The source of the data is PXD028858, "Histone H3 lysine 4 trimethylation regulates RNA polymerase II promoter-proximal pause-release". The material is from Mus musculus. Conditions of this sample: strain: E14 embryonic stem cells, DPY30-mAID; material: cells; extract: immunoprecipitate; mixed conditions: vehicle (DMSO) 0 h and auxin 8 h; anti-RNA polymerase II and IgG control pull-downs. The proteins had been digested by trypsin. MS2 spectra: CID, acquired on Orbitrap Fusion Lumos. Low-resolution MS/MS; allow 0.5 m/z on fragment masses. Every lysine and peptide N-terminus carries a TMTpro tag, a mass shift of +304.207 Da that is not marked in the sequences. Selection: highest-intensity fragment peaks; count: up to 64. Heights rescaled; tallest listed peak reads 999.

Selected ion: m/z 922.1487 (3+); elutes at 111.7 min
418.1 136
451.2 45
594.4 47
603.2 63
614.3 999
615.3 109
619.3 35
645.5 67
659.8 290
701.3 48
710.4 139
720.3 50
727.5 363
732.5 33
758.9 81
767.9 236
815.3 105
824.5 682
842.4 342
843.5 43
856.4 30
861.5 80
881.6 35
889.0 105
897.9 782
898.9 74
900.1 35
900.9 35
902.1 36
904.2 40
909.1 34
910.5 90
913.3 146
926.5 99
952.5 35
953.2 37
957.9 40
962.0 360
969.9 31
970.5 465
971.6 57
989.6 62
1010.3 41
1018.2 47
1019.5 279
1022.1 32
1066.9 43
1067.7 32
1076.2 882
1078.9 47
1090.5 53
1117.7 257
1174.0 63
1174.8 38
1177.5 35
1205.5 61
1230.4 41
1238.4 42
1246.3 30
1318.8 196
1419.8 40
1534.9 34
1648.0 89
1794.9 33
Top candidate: INLSEQTDITDLFGADLPVEGGR
Assignment confidence: 0.99
Elemental formula: C114[13C]7H195N29[15N]2O42
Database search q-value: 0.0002
From protein: Midasin (Mdn1, A2ANY6)
Location: 1772-1794
Organism: Mus musculus
Measured neutral mass: 2763.424 Da
Annotation:
418.1  y_4
614.3  y_6
615.3  y_6 13C
645.5  b_3
659.8  b_9²⁺
710.4  y_7-NH3 or b_10²⁺
727.5  y_7
732.5  b_4
758.9  b_11-H2O²⁺
767.9  b_11²⁺
815.3  b_12-H2O²⁺
824.5  b_12²⁺
842.4  y_8
861.5  b_5
897.9  b_13²⁺
913.3  y_9
926.5  b_14²⁺
962.0  b_15²⁺
970.5  y_10
989.6  b_6
1019.5  b_16²⁺
1076.2  b_17²⁺
1090.5  b_7
1205.5  b_8
1318.8  b_9
1419.8  b_10
1534.9  b_11
1648.0  b_12
1794.9  b_13